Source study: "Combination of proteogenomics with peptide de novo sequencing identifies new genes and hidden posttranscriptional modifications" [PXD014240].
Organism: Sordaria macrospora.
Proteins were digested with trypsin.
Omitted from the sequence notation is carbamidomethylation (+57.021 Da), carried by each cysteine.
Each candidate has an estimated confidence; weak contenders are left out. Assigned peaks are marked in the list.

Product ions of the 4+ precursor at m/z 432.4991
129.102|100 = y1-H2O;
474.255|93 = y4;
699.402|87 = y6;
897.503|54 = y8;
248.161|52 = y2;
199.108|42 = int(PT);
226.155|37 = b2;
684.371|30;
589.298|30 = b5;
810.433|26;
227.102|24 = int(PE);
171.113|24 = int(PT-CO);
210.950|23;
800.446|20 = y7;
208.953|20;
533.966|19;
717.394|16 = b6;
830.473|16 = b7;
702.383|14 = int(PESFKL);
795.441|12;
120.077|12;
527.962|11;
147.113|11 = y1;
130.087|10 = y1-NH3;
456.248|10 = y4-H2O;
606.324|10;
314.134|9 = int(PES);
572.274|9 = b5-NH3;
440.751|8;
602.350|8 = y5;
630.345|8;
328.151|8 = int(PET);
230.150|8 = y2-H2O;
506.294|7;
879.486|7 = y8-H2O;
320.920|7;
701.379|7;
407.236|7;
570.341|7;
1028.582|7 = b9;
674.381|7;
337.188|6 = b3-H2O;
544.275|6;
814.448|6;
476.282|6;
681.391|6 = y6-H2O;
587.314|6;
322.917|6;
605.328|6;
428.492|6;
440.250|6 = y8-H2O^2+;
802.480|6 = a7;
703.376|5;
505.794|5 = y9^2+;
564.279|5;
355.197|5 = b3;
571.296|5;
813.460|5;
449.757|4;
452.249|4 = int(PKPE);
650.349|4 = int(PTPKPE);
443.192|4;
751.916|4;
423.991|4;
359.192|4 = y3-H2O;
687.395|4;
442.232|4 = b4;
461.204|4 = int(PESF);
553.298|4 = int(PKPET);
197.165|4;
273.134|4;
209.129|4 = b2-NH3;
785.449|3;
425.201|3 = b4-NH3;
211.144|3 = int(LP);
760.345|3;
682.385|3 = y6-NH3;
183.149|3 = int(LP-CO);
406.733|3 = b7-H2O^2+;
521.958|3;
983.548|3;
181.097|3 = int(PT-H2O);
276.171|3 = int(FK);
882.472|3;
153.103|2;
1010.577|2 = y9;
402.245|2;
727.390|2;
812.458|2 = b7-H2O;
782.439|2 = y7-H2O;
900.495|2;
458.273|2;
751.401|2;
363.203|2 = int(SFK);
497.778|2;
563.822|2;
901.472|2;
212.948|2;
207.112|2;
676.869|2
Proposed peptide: KPESFKLPTPKPETK
ID confidence: 99%
Mods: none; Chemical formula: C80H131N19O23; Precursor mass error: +0.4 ppm; Matched intensity: 69%; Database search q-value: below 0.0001; Source protein: NADH:ubiquinone oxidoreductase 30kDa subunit domain-containing protein (SMACR_00656, A0A8S8ZT10); Residues: 270-284; Species: Sordaria macrospora; Observed mass: 1725.967 Da; Order taken from the database: K1-P2, P12-E13